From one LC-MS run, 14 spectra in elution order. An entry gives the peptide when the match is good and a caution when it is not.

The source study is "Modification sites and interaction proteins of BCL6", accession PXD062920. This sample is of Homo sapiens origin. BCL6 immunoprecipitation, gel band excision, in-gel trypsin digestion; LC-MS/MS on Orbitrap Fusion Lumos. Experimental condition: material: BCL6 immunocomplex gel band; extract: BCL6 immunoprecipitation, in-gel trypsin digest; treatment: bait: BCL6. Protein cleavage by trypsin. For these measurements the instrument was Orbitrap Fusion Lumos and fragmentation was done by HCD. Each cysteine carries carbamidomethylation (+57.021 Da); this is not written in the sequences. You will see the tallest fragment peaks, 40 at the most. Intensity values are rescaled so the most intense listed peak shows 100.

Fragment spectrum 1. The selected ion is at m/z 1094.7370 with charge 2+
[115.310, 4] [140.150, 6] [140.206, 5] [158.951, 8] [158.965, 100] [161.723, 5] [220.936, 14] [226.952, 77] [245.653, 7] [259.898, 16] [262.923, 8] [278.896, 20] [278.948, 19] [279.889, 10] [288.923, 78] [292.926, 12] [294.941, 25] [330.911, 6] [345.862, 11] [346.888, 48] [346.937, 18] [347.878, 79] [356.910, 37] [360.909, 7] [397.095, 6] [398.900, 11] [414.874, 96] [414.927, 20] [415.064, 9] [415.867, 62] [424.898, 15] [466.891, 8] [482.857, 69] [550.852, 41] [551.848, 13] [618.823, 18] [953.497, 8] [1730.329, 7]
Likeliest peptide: none found
Measured neutral mass: 2187.459 Da

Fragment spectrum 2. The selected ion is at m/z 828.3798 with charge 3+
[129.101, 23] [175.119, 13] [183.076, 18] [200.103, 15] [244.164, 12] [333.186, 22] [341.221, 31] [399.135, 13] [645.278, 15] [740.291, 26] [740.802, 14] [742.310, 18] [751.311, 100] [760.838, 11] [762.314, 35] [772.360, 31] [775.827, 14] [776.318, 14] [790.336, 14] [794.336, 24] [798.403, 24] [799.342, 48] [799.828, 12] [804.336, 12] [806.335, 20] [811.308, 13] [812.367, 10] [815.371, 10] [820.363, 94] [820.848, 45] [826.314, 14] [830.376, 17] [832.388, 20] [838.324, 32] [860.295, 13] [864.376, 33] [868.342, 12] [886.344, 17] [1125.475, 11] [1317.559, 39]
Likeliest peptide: none found
Measured neutral mass: 2482.118 Da

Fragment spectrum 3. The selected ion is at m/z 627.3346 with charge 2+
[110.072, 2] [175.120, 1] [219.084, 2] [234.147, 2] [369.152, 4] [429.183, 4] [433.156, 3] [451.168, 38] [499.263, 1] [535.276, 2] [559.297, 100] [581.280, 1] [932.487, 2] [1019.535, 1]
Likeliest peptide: ALVHQLSNESR (50%) / something else (50%)
Measured neutral mass: 1252.655 Da
Labelled peaks: immonium H (110.072), y1 (175.120), y9++ (535.276)

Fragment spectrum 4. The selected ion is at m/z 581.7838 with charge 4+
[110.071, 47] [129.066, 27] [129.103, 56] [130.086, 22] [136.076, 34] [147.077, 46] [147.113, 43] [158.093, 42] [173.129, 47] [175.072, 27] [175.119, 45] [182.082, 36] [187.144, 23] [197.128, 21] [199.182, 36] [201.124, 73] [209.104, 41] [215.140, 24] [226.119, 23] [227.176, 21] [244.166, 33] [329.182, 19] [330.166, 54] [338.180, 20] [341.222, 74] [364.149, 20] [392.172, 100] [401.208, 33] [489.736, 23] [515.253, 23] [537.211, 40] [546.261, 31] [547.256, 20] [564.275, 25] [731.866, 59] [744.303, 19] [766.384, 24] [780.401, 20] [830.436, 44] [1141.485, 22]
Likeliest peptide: none found
Measured neutral mass: 2323.106 Da

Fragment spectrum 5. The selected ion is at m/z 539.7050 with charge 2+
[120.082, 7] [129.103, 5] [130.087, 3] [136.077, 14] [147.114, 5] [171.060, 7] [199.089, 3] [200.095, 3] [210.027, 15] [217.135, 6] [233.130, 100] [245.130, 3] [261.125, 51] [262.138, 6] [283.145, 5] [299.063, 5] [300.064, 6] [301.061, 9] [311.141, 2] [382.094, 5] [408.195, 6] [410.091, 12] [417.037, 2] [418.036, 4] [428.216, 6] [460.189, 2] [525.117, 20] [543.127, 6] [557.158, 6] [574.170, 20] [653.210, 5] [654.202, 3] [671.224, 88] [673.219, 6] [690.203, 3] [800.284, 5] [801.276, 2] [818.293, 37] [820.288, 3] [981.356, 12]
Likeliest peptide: no peptide assigned
Measured neutral mass: 1077.395 Da

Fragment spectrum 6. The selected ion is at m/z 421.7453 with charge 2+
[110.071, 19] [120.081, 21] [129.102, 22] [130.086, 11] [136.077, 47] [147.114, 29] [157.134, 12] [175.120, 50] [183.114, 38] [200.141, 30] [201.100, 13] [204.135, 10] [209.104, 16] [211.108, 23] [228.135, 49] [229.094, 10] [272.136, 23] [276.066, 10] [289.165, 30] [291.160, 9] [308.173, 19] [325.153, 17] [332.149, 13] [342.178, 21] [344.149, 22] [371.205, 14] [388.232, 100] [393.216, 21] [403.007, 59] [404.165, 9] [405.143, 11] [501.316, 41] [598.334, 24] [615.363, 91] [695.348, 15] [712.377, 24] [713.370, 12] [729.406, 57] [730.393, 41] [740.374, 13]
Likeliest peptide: LNNIVNR (95%)
Modified residues: none
Monoisotopic mass: 841.4770 Da
Explained intensity: 56%
Bond coverage: 6 of 6
Protein: B-cell lymphoma 6 protein (BCL6, P41182)
Measured neutral mass: 841.476 Da
Labelled peaks: y1 (175.120), a2 (200.141), int NN-CO (201.100), b2-NH3 (211.108), b2 (228.135), int NN (229.094), y2-NH3 (272.136), y2 (289.165), b3-NH3 (325.153), b3 (342.178), y3-NH3 (371.205), y3 (388.232), y4 (501.316), y5-NH3 (598.334), y5 (615.363), y6-NH3 (712.377), y6 (729.406)

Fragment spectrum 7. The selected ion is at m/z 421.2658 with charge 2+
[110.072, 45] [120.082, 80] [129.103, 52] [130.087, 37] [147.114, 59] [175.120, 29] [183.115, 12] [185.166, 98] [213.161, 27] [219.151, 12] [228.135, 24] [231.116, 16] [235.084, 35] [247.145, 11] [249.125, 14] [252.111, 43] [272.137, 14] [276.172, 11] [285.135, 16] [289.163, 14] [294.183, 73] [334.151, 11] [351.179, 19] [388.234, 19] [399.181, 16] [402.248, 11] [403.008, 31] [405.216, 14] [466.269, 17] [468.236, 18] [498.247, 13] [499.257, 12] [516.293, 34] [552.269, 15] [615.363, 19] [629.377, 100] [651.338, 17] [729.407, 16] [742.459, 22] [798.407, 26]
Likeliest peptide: VLQNVLR (30%) / something else (70%)
Measured neutral mass: 840.517 Da
Labelled peaks: y1 (175.120), a2 (185.166), b2 (213.161), y5 (629.377), y6 (742.459)

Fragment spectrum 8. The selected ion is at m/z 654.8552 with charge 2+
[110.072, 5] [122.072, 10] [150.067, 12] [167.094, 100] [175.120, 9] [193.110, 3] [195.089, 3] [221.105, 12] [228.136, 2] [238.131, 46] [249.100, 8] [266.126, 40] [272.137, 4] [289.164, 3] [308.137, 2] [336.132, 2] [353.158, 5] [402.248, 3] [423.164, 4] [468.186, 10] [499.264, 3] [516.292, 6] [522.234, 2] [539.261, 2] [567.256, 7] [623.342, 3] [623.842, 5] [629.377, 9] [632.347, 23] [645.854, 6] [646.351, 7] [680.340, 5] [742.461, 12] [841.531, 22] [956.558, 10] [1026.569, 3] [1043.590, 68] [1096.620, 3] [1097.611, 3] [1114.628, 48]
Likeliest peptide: not identified
Measured neutral mass: 1307.696 Da

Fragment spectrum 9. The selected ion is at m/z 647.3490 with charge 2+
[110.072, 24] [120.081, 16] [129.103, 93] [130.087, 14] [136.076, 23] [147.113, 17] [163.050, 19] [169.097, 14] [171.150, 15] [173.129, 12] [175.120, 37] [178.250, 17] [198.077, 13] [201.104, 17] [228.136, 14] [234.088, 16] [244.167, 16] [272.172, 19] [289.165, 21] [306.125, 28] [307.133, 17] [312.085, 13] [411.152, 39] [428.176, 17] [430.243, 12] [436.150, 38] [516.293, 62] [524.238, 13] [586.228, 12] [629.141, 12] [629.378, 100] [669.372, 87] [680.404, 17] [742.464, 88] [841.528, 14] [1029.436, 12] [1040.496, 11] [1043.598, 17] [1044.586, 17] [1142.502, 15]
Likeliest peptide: no peptide assigned
Measured neutral mass: 1292.683 Da

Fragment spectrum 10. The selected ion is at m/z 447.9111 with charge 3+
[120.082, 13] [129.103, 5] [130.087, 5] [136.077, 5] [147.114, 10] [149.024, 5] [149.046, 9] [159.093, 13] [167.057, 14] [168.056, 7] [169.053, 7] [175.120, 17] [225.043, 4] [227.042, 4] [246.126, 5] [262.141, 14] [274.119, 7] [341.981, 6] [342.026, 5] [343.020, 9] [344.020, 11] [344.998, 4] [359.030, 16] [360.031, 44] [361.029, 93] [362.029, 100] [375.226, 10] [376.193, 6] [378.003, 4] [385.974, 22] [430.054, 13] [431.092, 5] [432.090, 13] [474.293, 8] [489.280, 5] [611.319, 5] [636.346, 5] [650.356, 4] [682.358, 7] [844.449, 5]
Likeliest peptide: none found
Measured neutral mass: 1340.711 Da

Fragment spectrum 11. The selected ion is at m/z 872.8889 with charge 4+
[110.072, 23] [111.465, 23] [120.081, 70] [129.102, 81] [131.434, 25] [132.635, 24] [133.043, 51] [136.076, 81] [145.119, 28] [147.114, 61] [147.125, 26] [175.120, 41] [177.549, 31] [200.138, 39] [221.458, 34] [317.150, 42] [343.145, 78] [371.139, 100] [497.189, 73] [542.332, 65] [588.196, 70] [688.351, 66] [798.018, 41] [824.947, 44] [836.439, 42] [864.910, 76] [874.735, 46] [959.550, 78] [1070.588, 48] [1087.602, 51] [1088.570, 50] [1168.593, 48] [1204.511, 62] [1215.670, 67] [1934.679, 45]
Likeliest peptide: unidentified
Measured neutral mass: 3487.526 Da

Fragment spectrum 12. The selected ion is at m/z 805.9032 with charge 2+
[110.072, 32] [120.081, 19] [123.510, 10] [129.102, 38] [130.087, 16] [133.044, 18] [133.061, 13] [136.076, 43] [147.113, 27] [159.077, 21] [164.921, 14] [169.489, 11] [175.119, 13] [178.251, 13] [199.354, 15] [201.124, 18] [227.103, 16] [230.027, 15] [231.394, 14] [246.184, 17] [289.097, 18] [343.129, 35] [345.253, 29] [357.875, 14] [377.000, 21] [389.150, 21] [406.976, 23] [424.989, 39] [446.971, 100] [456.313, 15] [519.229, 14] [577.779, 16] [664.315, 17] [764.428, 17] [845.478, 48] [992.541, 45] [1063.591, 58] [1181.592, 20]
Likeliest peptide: unassigned
Measured neutral mass: 1609.792 Da

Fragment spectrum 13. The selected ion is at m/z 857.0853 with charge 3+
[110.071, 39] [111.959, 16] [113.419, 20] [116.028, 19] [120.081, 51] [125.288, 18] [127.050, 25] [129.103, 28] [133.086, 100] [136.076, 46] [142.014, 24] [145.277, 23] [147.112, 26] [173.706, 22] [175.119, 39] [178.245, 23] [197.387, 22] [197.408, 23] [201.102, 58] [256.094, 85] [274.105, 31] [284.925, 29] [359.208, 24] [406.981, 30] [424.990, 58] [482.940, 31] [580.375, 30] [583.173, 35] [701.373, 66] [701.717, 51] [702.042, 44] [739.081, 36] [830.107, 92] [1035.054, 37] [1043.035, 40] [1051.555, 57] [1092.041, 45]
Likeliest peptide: unassigned
Measured neutral mass: 2568.234 Da

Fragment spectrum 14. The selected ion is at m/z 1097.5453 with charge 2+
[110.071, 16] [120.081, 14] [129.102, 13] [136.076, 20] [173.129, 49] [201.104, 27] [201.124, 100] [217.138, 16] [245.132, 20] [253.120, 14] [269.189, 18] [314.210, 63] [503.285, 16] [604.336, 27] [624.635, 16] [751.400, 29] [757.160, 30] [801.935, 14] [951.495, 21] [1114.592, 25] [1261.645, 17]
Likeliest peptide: TVLMACSGLFYSIFTDQLK (90%)
Modified residues: only the fixed ones
Monoisotopic mass: 2193.0850 Da
Explained intensity: 72%
Bond coverage: 7 of 18
Protein: B-cell lymphoma 6 protein (BCL6, P41182)
Measured neutral mass: 2193.076 Da
Labelled peaks: immonium F (120.081), y1-H2O (129.102), immonium Y (136.076), a2 (173.129), b2 (201.124), int LM-CO (217.138), int LM (245.132), b3 (314.210), y4 (503.285), y5 (604.336), y6 (751.400), y9 (1114.592), y10 (1261.645)